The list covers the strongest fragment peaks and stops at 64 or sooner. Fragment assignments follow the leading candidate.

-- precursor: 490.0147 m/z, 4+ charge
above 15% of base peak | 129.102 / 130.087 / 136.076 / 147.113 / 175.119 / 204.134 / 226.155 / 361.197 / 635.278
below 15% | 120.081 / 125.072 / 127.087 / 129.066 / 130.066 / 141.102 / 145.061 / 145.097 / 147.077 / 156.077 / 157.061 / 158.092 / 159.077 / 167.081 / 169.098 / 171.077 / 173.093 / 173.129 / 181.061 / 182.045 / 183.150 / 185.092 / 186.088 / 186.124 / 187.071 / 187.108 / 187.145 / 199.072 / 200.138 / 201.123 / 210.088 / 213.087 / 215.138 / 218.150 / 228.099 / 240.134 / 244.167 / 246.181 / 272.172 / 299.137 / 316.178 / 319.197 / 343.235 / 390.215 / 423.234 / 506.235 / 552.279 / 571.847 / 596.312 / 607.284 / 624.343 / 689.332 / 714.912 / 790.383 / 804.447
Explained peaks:
mz,ion
147.113,y1+ +K
218.150,y2+ +A
319.197,y3+ +T
571.847,y10++
714.912,y13++ +TGQ
145.061,b2+ +GS
129.102,y1-H2O+
130.087,y1-NH3+
200.138,y2-H2O+
201.123,y2-NH3+
228.099,b3-H2O+
299.137,b4-H2O+
Peptide candidates:
* GSTAPDTGQPIRKETVTAK | 90%
PTMs: none
Elemental formula: C82H141N25O30
Precursor mass error: +1.1 ppm
Matched intensity: 28%
Bonds covered: 6 of 18
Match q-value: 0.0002

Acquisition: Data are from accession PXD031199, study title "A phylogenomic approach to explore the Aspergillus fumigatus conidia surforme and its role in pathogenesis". Sample details: material: conidial surface peptides (trypsin shaving); medium: potato dextrose agar. Peptides were generated by digestion with trypsin. Tandem mass spectra were obtained on Q Exactive HF.